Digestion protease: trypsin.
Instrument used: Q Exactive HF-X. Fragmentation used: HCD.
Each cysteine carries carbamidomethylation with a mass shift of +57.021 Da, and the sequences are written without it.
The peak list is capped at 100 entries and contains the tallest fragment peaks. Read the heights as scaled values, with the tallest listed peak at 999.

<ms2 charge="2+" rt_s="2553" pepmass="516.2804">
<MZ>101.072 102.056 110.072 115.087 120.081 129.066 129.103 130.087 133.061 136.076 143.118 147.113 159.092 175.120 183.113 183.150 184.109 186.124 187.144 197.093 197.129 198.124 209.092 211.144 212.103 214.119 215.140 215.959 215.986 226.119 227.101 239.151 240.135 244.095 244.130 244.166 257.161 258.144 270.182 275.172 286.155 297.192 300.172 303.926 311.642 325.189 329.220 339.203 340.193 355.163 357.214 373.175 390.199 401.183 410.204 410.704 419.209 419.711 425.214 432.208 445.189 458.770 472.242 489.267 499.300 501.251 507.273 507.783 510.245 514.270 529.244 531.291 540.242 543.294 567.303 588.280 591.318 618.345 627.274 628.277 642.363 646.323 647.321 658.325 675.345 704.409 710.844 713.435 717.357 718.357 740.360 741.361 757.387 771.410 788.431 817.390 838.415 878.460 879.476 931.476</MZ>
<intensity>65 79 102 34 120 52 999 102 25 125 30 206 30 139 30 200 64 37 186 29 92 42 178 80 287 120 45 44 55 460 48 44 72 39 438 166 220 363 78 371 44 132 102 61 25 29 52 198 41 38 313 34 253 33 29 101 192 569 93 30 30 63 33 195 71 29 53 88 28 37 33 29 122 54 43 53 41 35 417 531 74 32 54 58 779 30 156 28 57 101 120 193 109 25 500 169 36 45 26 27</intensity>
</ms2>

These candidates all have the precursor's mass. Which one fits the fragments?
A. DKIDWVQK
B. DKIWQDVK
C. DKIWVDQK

Answer C: DKIWVDQK. A count of matched b and y ions gives 10 for A, 8 for B and 12 for C.

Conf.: firm
Annotated peaks: 147.113 is y1 +K | 275.172 is y2 +Q | 390.199 is y3 +D | 489.267 is y4 +V | 675.345 is y5 +W | 788.431 is y6 +I | 458.770 is y7^2 +K | 244.130 is b2 +DK | 357.214 is b3 +I | 543.294 is b4 +W | 642.363 is b5 +V | 757.387 is b6 +D | 129.103 is y1-H2O | 130.087 is y1-NH3 | 257.161 is y2-H2O | 258.144 is y2-NH3 | 373.175 is y3-NH3 | 472.242 is y4-NH3 | 658.325 is y5-NH3 | 771.410 is y6-NH3 | 226.119 is b2-H2O | 227.101 is b2-NH3 | 339.203 is b3-H2O | 740.360 is b6-NH3 | 329.220 is a3 | 507.273 is parent-H2O^2 | 401.183 is WVD internal | 514.270 is IWVD internal | 529.244 is WVDQ internal | 101.072 is imm. Q | 159.092 is imm. W